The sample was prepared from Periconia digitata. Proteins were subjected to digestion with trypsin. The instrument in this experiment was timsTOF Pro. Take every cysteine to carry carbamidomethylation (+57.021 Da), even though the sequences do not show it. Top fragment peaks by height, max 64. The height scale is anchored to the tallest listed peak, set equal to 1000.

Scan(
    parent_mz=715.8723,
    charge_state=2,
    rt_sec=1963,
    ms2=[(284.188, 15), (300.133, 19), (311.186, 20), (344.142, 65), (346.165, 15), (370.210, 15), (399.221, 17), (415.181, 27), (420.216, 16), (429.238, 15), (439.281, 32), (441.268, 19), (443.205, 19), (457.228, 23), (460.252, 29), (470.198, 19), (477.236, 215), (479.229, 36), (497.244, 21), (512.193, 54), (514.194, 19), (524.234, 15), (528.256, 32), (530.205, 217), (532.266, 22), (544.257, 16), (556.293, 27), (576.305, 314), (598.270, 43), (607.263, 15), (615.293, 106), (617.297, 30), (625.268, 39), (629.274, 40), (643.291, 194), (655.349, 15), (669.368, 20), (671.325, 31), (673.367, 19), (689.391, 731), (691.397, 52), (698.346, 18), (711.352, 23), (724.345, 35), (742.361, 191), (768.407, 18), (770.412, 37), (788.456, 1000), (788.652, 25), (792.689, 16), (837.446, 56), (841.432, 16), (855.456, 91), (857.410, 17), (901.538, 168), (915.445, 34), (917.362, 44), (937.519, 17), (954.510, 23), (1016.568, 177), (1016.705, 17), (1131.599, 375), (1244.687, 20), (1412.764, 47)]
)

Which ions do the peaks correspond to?
y4 420.216
y5 +G 477.236
y6 +V 576.305
y7 +L 689.391
y8 +V 788.456
y9 +I 901.538
y10 +D 1016.568
y11 +D 1131.599
y12 +I 1244.687
b4 415.181
b5 +D 530.205
b6 +I 643.291
b7 +V 742.361
b8 +L 855.456
b9 +V 954.510
b5-H2O 512.193
b7-H2O 724.345
b8-H2O 837.446
a6 615.293
internal DID 344.142
internal DIVL 441.268
internal IDDI 457.228

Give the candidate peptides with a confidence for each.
{"ADIDDIVLVGGSTR": "99%"}

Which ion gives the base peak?
It is y8 at m/z 788.456: the last 8 residues (VLVGGSTR), charge 1+.

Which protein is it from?
Endoplasmic reticulum chaperone BiP (PDIGIT_LOCUS5104, A0A9W4U9G3), residues 376 to 389.

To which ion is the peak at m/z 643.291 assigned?
The peak at m/z 643.291 comes from b6, that is, the first 6 residues (ADIDDI), charge 1+.

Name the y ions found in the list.
y4, y5, y6, y7, y8, y9, y10, y11 and y12.